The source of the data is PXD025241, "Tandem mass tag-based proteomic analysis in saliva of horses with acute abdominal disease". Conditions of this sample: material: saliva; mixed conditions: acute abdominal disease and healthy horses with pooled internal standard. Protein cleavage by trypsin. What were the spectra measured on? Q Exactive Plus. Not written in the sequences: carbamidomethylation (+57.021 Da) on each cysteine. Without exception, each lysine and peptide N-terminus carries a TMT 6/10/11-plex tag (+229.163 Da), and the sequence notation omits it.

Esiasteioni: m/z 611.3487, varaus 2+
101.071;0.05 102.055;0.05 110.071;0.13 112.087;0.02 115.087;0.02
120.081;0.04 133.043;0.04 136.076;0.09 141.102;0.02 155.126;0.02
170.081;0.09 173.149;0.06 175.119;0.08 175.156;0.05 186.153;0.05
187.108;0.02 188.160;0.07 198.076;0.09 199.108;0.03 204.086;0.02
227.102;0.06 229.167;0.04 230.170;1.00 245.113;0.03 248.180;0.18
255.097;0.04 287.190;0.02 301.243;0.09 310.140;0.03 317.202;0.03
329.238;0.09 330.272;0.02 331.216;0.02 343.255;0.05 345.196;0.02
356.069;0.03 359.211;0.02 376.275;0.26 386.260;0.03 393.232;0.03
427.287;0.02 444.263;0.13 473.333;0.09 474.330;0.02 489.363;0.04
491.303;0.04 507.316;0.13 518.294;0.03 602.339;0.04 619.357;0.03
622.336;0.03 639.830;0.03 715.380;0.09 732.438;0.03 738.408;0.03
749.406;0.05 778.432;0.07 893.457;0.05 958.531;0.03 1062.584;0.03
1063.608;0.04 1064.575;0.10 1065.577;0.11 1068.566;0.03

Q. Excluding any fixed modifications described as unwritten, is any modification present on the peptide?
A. Yes. On the peptide: deamidation on N2.

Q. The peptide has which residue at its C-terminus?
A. K (lysine).

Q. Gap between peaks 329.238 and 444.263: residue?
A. The gap equals 115.025 and corresponds to asparagine (N) with deamidation, which has a residue mass of 115.027.

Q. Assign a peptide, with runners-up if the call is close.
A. VN[+0.9840]GVDMK
Match probability: 0.99

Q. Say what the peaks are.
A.
ion	m/z
tag ion	230.170
a1	301.243
b1	329.238
y1	376.275
b2	444.263
y2	507.316
precursor-H2O²⁺	602.339
y3	622.336
b5	715.380
y5	778.432
y6	893.457

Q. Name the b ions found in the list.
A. b1, b2 and b5.

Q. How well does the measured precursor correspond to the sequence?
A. m/z calculated: 611.3493. Resulting error: -1.0 ppm.